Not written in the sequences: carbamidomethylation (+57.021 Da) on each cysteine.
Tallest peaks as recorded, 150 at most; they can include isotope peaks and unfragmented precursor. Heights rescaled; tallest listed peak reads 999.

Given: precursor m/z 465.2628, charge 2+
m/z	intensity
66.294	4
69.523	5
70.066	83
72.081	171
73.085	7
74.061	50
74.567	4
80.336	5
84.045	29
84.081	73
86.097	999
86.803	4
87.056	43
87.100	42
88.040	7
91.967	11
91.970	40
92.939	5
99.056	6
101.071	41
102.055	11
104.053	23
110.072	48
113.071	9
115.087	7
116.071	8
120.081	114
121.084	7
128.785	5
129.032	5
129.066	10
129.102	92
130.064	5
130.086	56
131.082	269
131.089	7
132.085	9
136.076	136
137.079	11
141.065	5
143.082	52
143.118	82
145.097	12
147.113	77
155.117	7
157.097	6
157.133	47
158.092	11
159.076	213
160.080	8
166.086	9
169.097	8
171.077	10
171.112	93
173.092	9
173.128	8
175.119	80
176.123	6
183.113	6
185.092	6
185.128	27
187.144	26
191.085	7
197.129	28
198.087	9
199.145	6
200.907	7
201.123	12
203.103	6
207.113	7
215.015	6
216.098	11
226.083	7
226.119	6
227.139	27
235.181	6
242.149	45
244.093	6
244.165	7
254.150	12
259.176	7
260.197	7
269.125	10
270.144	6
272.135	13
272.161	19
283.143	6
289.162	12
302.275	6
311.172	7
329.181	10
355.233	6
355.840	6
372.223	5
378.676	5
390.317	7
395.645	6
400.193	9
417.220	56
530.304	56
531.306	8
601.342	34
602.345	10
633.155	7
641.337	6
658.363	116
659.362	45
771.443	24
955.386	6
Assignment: SALGALQNR
Assignment confidence: 99%
Alternatives: none in contention
PTMs: none
Molecular formula: C38H68N14O13
Error: +2.2 ppm
Bond coverage: 7 of 8
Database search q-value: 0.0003
Order taken from the database: S1-A2
Annotated peaks:
86.097,imm L/I
131.082,a2
159.076,b2
658.363,y6
171.112,int LG
143.118,int LG-CO
175.119,y1
417.220,y3
530.304,y4
157.133,int AL-CO
659.362,y6 M+1
242.149,int LQ
87.056,imm N
87.100,imm L/I M+1
101.071,imm Q
601.342,y5
84.045,imm Q-NH3
185.128,int AL
771.443,y7
272.161,b3
272.135,y2-NH3
289.162,y2
254.150,b3-H2O
158.092,y1-NH3
129.066,int GA
602.345,y5 M+1
329.181,b4
132.085,a2 M+1
400.193,y3-NH3
160.080,b2 M+1
531.306,y4 M+1
311.172,b4-H2O
244.165,a3
355.233,int LGAL
641.337,y6-NH3
176.123,y1 M+1
141.065,b2-H2O

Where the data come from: Cleaved with trypsin. Run on Q Exactive, fragmented with HCD.